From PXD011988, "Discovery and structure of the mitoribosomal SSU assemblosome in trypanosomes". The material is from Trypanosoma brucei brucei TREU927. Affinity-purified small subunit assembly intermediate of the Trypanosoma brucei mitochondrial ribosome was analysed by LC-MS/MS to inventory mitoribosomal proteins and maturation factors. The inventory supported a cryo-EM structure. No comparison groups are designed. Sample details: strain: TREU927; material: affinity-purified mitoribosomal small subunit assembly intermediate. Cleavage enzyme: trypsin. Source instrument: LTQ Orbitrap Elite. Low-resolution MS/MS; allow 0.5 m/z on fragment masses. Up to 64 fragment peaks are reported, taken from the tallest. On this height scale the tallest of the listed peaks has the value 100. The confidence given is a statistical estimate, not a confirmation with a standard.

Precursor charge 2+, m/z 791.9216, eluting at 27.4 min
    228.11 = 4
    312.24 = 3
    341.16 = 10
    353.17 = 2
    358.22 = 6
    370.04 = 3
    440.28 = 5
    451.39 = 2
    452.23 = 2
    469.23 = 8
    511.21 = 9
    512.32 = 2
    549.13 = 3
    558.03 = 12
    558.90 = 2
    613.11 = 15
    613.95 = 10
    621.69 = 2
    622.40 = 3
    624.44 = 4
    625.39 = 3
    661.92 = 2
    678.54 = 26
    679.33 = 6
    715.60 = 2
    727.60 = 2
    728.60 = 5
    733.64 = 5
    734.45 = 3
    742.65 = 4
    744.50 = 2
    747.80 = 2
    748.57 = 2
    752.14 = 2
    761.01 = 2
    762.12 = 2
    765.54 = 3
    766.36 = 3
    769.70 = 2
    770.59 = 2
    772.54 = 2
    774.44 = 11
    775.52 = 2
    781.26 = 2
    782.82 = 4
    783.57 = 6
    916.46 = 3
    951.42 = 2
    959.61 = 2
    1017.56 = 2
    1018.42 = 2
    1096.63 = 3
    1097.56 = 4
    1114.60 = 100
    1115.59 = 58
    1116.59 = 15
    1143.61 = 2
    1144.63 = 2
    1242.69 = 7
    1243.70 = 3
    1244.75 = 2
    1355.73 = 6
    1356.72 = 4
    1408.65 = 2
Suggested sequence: VQLQPTEYLAQHR [secure, 99%]
PTMs: none
Theoretical neutral mass: 1581.8263 Da
Mass error: +1.5 ppm
Explained intensity: 69%
Cleavages seen: 11 of 12
Source protein: Uncharacterized protein (Tb10.70.5970, Q38C55)
Organism: Trypanosoma brucei
Stretches of unproven order: E7-Y8
What each peak is:
228.11 b2+
312.24 y2+
341.16 b3+
440.28 y3+
451.39 b4-H2O+
469.23 b4+
511.21 y4+
512.32 y4+ isotope
558.03 y9++
613.11 y10-H2O++
624.44 y5+
678.54 y11++
742.65 y12++
916.46 y7+
959.61 b8+
1017.56 y8+
1018.42 y8+ isotope
1096.63 y9-H2O+
1097.56 y9-NH3+
1114.60 y9+
1115.59 y9+ isotope
1143.61 b10+
1242.69 y10+
1355.73 y11+
1356.72 y11+ isotope
1408.65 b12+